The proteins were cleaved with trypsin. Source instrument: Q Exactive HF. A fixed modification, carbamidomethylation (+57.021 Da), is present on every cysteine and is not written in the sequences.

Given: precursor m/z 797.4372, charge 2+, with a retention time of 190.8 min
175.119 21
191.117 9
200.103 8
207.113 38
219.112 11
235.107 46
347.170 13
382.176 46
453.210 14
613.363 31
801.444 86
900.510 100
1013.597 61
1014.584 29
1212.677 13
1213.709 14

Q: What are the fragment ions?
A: 175.12 is y1 +R, 613.36 is y5, 801.44 is y7 +ST, 900.51 is y8 +V, 1013.60 is y9 +L, 1212.68 is y11 +AQ, 235.11 is b2 +SF, 382.18 is b3 +F, 453.21 is b4 +A, 207.11 is a2, 191.12 is int FA-CO, 200.10 is int AQ, 219.11 is int FA, 347.17 is int FAQ

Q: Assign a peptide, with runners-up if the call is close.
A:
1) SFFAQLVSTPILDR (confident, 99%)

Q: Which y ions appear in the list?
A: y1, y5, y7, y8, y9 and y11.

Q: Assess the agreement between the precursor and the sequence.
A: Against the calculated m/z of 797.4354, the error is +2.3 ppm.

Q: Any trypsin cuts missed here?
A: No missed sites.